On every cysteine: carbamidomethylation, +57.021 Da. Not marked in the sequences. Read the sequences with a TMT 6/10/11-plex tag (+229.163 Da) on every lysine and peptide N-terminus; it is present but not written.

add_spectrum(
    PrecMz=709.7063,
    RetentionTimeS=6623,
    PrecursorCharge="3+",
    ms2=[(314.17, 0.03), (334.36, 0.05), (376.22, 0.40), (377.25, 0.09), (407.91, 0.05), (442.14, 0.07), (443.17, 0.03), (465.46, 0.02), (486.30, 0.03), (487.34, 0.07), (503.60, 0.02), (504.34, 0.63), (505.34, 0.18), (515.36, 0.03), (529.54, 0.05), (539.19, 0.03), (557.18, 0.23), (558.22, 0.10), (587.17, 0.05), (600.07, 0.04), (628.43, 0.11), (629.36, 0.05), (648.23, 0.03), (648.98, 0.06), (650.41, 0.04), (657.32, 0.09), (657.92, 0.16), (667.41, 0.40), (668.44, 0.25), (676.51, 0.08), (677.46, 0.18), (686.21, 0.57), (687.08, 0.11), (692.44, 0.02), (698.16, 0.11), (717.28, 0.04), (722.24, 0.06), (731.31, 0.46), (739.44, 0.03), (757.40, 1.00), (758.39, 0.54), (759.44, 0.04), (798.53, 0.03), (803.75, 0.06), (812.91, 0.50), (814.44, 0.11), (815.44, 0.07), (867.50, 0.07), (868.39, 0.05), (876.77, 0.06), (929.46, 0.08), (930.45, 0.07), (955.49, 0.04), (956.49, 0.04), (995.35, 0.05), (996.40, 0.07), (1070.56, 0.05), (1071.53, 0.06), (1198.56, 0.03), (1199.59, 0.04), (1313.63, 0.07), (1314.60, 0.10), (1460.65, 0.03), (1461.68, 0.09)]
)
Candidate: GVELEPTDQDFYQK
P(correct): 0.99
Theoretical neutral mass: 2126.0937 Da
Precursor error: +1.6 ppm
Bonds covered: 9 of 13
Organism: Homo sapiens
Ions assigned:
- y(3) 2+, 334.36
- y(1), 376.22
- y(1) M+1, 377.25
- y(2)-H2O, 486.30
- y(2), 504.34
- y(2) M+1, 505.34
- b(3), 515.36
- b(4) or y(8)-H2O 2+, 628.43
- y(3)-NH3, 650.41
- b(10) 2+, 657.32
- y(3), 667.41
- y(9) 2+, 686.21
- b(11) 2+, 731.31
- b(5)-H2O, 739.44
- b(5), 757.40
- b(5) M+1, 758.39
- y(4), 814.44
- b(13)-H2O 2+, 867.50
- y(5), 929.46
- b(7), 955.49
- b(8), 1070.56
- b(9), 1198.56
- b(10), 1313.63
- b(11), 1460.65

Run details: The sample material stems from Homo sapiens. Experimental condition: run type: fraction series; strain: Jurkat; material: cells; health: T-cell acute lymphoblastic leukemia cell line; time: 4 hours; tmt channels: vehicle (DMSO) x3, ALV1 1 µM, ALV2 1 µM; fraction: 1. Digestion was done with trypsin. The mass spectrometer used was Orbitrap Fusion Lumos, with CID as the fragmentation method. Fragment m/z values are accurate only to about 0.5.